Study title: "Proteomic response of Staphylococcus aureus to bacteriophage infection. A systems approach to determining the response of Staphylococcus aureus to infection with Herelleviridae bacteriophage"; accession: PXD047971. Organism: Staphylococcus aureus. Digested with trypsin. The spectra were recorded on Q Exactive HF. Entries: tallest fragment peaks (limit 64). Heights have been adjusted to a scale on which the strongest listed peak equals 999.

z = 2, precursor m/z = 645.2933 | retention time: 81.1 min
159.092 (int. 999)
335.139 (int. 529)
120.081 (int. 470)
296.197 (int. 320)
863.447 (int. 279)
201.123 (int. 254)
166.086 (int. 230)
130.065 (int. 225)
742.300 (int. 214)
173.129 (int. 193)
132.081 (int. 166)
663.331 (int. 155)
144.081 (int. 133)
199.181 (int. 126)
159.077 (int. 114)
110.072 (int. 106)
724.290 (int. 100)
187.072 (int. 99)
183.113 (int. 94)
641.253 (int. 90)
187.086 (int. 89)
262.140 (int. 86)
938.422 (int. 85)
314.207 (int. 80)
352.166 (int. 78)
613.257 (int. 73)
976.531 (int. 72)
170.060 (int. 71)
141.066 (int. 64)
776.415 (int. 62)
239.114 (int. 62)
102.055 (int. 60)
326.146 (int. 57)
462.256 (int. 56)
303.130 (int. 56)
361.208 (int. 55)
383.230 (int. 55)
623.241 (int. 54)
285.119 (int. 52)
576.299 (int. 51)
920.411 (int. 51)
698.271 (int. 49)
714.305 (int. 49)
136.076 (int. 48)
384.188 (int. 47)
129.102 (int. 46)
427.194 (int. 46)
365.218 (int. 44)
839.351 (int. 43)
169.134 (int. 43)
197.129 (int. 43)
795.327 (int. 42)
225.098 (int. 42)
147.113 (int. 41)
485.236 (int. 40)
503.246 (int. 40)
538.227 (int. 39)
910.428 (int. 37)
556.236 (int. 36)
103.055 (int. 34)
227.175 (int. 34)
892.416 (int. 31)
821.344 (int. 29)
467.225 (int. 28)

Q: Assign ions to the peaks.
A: [(166.086, "y1"), (352.166, "y2"), (187.072, "b2"), (641.253, "b6"), (742.300, "b7"), (839.351, "b8"), (938.422, "b9"), (623.241, "b6-H2O"), (724.290, "b7-H2O"), (821.344, "b8-H2O"), (920.411, "b9-H2O"), (159.077, "a2"), (613.257, "a6"), (714.305, "a7"), (910.428, "a9"), (326.146, "int(TSH)"), (427.194, "int(TSHT)"), (102.055, "imm(E)"), (110.072, "imm(H)"), (120.081, "imm(F)"), (159.092, "imm(W)")]

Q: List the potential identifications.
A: GEETSHTPVWF
Posterior probability: 0.99